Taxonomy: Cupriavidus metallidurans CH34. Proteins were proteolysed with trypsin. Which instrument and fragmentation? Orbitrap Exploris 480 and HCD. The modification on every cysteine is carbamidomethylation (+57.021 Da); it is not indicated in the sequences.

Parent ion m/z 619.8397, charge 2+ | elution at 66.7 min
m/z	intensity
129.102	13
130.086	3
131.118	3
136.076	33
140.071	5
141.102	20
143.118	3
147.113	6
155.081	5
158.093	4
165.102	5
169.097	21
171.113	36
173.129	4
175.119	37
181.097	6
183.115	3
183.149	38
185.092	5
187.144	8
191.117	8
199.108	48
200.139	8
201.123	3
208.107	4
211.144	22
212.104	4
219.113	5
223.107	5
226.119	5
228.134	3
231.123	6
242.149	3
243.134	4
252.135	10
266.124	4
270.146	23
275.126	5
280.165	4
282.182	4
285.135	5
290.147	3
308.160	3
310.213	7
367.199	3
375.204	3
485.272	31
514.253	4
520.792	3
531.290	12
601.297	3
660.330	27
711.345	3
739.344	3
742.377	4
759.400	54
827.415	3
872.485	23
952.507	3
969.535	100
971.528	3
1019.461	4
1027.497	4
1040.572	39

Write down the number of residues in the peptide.
A total of 11 residues.

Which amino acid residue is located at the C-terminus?
R (arginine).

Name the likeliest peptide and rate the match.
TPAPIVEQLDR
Chance of being right: 99%
Runners-up: none

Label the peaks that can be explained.
175.119 y1 +R | 290.147 y2 +D | 531.290 y4 +QL | 660.330 y5 +E | 759.400 y6 +V | 872.485 y7 +I | 969.535 y8 +P | 485.272 y8 2+ | 1040.572 y9 +A | 520.792 y9 2+ | 199.108 b2 +TP | 270.146 b3 +A | 367.199 b4 +P | 158.093 y1-NH3 | 742.377 y6-NH3 | 952.507 y8-NH3 | 181.097 b2-H2O | 252.135 b3-H2O | 171.113 a2 | 242.149 a3 | 141.102 internal PA-CO | 169.097 internal PA | 183.149 internal PI-CO | 211.144 internal PI | 282.182 internal API | 310.213 internal PIV

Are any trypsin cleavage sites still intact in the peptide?
None present.

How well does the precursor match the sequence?
We calculate m/z 619.8406, so the error is -1.5 ppm.

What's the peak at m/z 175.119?
That's y1 at m/z 175.119, in other words the last residue (R), charge 1+.